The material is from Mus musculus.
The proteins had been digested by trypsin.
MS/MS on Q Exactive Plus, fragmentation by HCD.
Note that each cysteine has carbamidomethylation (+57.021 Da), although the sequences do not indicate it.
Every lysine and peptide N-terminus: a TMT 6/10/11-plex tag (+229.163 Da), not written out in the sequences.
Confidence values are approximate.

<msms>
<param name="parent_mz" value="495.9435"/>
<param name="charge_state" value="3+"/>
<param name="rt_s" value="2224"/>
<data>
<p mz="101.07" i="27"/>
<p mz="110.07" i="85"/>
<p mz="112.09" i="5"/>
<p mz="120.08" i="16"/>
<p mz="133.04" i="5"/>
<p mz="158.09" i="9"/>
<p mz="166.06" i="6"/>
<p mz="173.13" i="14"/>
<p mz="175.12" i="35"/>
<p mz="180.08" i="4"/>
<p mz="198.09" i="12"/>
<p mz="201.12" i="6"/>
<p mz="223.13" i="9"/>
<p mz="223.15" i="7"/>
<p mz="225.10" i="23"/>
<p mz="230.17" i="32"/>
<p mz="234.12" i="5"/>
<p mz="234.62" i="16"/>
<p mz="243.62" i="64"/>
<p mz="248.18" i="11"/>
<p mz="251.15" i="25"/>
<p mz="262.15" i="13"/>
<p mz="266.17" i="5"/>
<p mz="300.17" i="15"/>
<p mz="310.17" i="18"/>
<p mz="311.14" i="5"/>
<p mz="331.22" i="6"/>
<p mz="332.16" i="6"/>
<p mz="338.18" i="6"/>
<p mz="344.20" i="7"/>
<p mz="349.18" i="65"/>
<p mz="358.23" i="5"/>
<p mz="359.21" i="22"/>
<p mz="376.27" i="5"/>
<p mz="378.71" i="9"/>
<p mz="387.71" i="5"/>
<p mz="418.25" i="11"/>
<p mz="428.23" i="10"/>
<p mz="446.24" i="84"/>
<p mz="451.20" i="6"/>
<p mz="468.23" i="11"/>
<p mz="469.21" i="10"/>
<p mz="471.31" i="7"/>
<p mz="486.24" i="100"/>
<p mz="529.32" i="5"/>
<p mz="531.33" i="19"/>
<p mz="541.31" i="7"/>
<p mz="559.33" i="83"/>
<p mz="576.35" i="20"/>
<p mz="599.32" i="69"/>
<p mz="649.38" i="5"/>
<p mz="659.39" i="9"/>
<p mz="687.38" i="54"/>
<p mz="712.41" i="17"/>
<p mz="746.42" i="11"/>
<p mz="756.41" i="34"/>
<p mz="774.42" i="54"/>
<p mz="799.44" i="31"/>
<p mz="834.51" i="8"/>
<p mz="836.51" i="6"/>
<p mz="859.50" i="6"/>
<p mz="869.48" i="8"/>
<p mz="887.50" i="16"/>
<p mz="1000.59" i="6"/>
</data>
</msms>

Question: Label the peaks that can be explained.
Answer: 175.12 (y1 +R) | 262.15 (y2 +S) | 349.18 (y3 +S) | 486.24 (y4 +H) | 243.62 (y4²⁺) | 599.32 (y5 +L) | 300.17 (y5²⁺) | 712.41 (y6 +L) | 799.44 (y7 +S) | 359.21 (b1 +E) | 446.24 (b2 +S) | 559.33 (b3 +L) | 687.38 (b4 +Q) | 774.42 (b5 +S) | 887.50 (b6 +L) | 1000.59 (b7 +L) | 158.09 (y1-NH3) | 332.16 (y3-NH3) | 468.23 (y4-H2O) | 469.21 (y4-NH3) | 234.62 (y4-H2O²⁺) | 428.23 (b2-H2O) | 541.31 (b3-H2O) | 756.41 (b5-H2O) | 869.48 (b6-H2O) | 331.22 (a1) | 418.25 (a2) | 531.33 (a3) | 659.39 (a4) | 746.42 (a5) | 859.50 (a6) | 173.13 (int SL-CO) | 201.12 (int SL) | 223.15 (int LH-CO) | 225.10 (int HS) | 251.15 (int LH) | 338.18 (int LHS) | 101.07 (Q immonium) | 110.07 (H immonium) | 112.09 (R-NH3 immonium) | 230.17 (intact tag)

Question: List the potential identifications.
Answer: ESLQSLLHSSR - 99%

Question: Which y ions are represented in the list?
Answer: y1, y2, y3, y4, y5, y6 and y7.

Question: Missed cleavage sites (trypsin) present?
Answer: Count: 0.

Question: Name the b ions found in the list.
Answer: b1, b2, b3, b4, b5, b6 and b7.